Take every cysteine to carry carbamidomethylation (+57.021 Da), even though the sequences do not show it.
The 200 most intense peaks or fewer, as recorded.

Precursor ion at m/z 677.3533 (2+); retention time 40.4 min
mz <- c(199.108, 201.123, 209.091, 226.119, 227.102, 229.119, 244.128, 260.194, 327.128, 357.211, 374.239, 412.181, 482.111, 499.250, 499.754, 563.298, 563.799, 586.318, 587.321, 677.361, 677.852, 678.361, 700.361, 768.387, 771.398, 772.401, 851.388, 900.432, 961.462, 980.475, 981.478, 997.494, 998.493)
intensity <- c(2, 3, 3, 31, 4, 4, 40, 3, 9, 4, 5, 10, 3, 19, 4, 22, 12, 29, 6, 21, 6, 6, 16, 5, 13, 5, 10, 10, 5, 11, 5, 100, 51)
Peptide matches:
1) IDKPEANPDNIK (0.99)
Elemental formula: C58H96N16O21; Intensity explained: 83%; Bond coverage: 8 of 11; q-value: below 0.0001; From protein: Translation initiation factor IF-2 (infB, Q9HV55); Species: Pseudomonas aeruginosa; Neutral mass: 1352.692 Da
Identified fragments: y2 (260.194), y3 (374.239), y5 (586.318), y6 (700.361), y7 (771.398), y8 (900.432), y9 (997.494), y9^2 (499.250), y10^2 (563.298), b2 (229.119), b3 (357.211), b7 (768.387), b9 (980.475), a2 (201.123), int(PE-28) (199.108), int(PE-18) (209.091), int(PE) (227.102), int(DK) (244.128), int(NPD) (327.128), int(PEAN) (412.181), y9^2 isotope (499.754), y10^2 isotope (563.799), y5 isotope (587.321), y7 isotope (772.401), b9 isotope (981.478), y9 isotope (998.493)

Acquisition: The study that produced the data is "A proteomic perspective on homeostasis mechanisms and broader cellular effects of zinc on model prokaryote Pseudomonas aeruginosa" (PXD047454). The biological source of the sample is Pseudomonas aeruginosa PAO1. Conditions of this sample: material: cells; medium: M9 minimal medium; time: 16 h (mid-log phase). Protein digestion was performed with trypsin. The instrument in this experiment was Q Exactive.